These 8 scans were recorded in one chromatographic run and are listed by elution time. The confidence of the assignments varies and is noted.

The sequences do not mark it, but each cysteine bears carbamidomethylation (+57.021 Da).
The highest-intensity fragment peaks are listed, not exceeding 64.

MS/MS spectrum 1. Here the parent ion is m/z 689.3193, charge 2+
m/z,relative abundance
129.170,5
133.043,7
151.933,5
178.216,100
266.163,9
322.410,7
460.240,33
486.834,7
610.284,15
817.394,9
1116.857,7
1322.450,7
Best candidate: SACK(gg)EDIPSEK
Conf.: strong
Error: -0.1 ppm
Fragment assignments: 133.04 -> imm(C(cam)), 460.24 -> y4, 610.28 -> y9++, 817.39 -> y7

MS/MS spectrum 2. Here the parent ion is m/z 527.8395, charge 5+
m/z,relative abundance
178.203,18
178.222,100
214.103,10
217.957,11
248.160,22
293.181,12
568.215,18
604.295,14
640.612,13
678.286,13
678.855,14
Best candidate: THSTHPDDEDSGPYK(gg)HISPGDTK
Conf.: weak
Fragment assignments: 214.10 -> b4++, 248.16 -> y2, 568.22 -> b10++, 604.30 -> y6, 678.86 -> y11++

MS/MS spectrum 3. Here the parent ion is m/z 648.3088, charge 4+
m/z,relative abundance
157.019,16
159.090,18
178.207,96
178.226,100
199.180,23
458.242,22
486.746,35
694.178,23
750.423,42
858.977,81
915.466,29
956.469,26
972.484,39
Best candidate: DCPDNPHIWLQLEGPK(gg)ENASR
Conf.: weak
Fragment assignments: 159.09 -> imm(W), 458.24 -> y7++, 486.75 -> y8++, 915.47 -> y7, 972.48 -> y8

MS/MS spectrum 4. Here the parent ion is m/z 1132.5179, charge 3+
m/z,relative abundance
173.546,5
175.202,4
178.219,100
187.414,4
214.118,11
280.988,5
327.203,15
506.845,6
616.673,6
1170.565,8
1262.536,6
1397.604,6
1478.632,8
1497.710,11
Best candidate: VNLIYGTISDGCTEQSCPVMSGGPK(gg)YEYR
Conf.: weak
Fragment assignments: 214.12 -> b2, 327.20 -> b3, 1170.57 -> y9, 1478.63 -> y25++, 1497.71 -> y12

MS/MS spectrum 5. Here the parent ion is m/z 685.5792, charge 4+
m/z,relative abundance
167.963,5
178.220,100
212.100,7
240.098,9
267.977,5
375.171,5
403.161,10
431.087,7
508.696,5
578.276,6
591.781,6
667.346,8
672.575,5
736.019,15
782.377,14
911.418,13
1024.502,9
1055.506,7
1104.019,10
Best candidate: EQYIPNEEFLHSDLLEDSK(gg)YR
Conf.: strong
Error: +1.9 ppm
Fragment assignments: 240.10 -> b2-H2O, 403.16 -> b3-H2O, 667.35 -> y4, 736.02 -> y17+++, 782.38 -> y5, 911.42 -> y6, 1024.50 -> y7

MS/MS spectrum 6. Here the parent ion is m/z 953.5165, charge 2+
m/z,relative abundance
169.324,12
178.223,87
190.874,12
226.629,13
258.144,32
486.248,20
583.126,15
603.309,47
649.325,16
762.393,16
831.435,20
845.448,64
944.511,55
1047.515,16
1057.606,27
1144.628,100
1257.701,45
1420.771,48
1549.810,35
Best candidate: SGIVEYLSLVK(gg)GGQDVK
Conf.: very strong
Error: -1.2 ppm
Fragment assignments: 258.14 -> b3, 486.25 -> b5, 603.31 -> y6, 649.33 -> b6, 762.39 -> b7, 831.44 -> b8-H2O, 845.45 -> y7, 944.51 -> y8, 1057.61 -> y9, 1144.63 -> y10, 1257.70 -> y11, 1420.77 -> y12, 1549.81 -> y13

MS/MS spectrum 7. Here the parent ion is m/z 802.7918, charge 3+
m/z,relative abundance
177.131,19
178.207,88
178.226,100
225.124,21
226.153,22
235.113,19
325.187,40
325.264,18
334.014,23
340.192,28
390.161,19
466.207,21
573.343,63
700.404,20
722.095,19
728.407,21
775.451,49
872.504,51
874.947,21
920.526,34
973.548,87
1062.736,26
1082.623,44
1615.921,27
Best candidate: (ac)-SLPLNPKPFLNGLTGK(gg)PVMVK
Conf.: strong
Error: +1.3 ppm
Fragment assignments: 225.12 -> b2-H2O, 325.19 -> internal PLN, 340.19 -> b3, 573.34 -> y5, 872.50 -> y7, 920.53 -> y16++, 973.55 -> y8, 1082.62 -> y19++

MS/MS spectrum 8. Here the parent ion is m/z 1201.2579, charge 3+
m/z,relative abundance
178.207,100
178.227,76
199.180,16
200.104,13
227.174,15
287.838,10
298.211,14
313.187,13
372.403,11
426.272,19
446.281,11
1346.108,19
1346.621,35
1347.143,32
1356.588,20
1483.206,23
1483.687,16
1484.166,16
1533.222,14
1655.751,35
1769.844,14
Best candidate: LIAQIVASDPDFYSEAILGK(gg)TNQEYCDWIK
Conf.: weak
Fragment assignments: 199.18 -> a2, 227.17 -> b2, 298.21 -> b3, 313.19 -> internal IAQ, 426.27 -> b4, 446.28 -> y3, 1346.11 -> y21++, 1346.62 -> y21++ isotope, 1356.59 -> y10, 1655.75 -> y12

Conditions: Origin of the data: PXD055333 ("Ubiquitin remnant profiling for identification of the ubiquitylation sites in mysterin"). Sample: Homo sapiens. Sample details: strain: HEK293T; material: cells; genotype: mysterin RING finger mutant (H4014N) overexpression; extract: K-ε-GG ubiquitin remnant peptide enrichment. For digestion, trypsin was used. Acquisition details: instrument Orbitrap Fusion Lumos, fragmentation HCD.